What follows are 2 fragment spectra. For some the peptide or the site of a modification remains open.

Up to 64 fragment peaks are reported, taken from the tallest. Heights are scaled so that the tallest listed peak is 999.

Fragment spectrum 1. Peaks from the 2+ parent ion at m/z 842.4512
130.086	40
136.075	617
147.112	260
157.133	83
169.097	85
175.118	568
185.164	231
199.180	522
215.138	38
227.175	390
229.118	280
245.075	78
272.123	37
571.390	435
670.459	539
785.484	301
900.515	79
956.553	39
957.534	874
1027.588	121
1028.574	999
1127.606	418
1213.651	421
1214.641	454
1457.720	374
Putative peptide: LLDQ(+0.98)GQAGDN(+0.98)VGLLLR
ID confidence: 70%
Other possibilities: LLDQGQ(+0.98)AGDN(+0.98)VGLLLR (prob. 25%)
Same sequence; the site is what is uncertain.
Labelled peaks (top candidate):
175.12: y1
199.18: a2
227.18: b2
229.12: LD internal
245.08: DQ(+0.98) internal
272.12: N(+0.98)VG internal
571.39: y5
670.46: y6
785.48: y7
900.52: y8
957.53: y9
1028.57: y10
1213.65: y12
1457.72: y14

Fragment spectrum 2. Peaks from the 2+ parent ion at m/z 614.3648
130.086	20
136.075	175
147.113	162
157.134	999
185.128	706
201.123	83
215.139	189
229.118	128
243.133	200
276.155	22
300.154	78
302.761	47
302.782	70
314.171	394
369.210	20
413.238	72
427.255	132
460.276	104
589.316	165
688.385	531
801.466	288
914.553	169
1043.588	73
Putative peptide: ALELIVEAIEK
ID confidence: 99%
Modifications: none | Molecular formula: C56H98N12O18 | Calculated monoisotopic mass: 1226.7122 Da | Mass error: +2.3 ppm | Order not fixed by the main ion series: A1-L2, A8-I9
Labelled peaks:
130.09: y1-NH3
147.11: y1
157.13: a2
185.13: b2
201.12: VE-CO internal
215.14: LE-CO internal
229.12: VE internal
243.13: LE internal
276.16: y2
300.15: VEA internal
314.17: b3
413.24: IVEA internal
427.26: b4
460.28: y4
589.32: y5
688.39: y6
801.47: y7
914.55: y8
1043.59: y9

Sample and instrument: Experimental condition: organism: Homo sapiens (ancient); material: dental calculus; extract: demineralized, SP3 protein extraction. The digesting enzyme was trypsin. Recorded on Q Exactive.